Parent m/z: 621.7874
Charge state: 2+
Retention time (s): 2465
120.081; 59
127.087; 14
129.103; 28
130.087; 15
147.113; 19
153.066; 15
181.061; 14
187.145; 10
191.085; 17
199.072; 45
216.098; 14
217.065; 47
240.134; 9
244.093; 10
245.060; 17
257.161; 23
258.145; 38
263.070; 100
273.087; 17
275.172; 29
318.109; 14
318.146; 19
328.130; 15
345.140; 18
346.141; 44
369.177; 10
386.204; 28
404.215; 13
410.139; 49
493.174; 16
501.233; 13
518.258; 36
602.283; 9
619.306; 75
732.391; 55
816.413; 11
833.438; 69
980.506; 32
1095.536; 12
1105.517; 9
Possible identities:
1) M(+15.99)DFTLTNEQK (confidence 99%)
Mods: oxidation on M1
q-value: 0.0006
Order taken from the database: none
Fragment ions: y1 147.113 | y2 275.172 | y3 404.215 | y4 518.258 | y5 619.306 | y6 732.391 | y7 833.438 | y8 980.506 | y9 1095.536 | b2 263.070 | b3 410.139 | y1-H2O 129.103 | y1-NH3 130.087 | y2-H2O 257.161 | y2-NH3 258.145 | y3-H2O 386.204 | y4-NH3 501.233 | y5-NH3 602.283 | y7-NH3 816.413 | b2-CH4SO 199.072 | b2-H2O 245.060 | b3-CH4SO 346.141 | b4-H2O 493.174 | TN internal 216.098 | NE internal 244.093 | TNE internal 345.140 | imm F 120.081

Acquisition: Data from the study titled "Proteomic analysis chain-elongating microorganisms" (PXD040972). Conditions of this sample: organism: Clostridium kluyveri-dominated enrichment culture; material: cell pellet; medium: mineral medium. The sample was digested using trypsin. Which instrument and fragmentation? Q Exactive and HCD.